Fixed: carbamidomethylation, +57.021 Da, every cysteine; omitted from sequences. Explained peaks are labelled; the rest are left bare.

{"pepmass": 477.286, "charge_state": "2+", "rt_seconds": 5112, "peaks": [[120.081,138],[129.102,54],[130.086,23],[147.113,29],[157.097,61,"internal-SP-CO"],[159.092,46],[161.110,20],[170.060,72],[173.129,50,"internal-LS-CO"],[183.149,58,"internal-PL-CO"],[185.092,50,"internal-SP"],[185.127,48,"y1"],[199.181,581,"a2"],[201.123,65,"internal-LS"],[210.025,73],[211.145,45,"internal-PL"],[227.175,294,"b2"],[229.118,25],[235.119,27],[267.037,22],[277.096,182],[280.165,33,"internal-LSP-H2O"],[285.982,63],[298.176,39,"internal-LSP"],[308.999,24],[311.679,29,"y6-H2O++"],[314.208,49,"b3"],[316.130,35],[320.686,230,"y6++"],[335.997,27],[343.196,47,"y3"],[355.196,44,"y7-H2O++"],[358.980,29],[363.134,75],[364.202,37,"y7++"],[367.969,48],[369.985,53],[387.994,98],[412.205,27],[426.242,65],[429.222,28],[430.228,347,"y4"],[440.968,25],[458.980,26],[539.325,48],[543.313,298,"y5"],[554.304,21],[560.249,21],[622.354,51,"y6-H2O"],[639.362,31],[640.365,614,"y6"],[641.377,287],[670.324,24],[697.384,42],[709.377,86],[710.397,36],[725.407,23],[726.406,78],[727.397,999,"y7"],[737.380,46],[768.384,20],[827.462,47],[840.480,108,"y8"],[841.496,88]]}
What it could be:
#1 LLSPLSSAR(+10) | 0.99
Calculated mass: 952.5581 Da | Share of listed intensity explained: 65% | Protein: Isoform 2 of Ribonucleoprotein PTB-binding 1 (RAVER1, Q8IY67-2) | Position in protein: 565-573 | Protein's organism: Homo sapiens | Observed mass: 952.557 Da | Stretches of unproven order: S7-A8

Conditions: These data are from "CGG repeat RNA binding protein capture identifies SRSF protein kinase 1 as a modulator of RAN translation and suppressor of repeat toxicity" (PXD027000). Species: Homo sapiens. The sample: strain: HEK293T; material: cells; extract: FLAG pull-down of PP7-tagged RNA. Proteins were cut into peptides with trypsin. The measurements used Orbitrap Fusion as the mass spectrometer and HCD for fragmentation.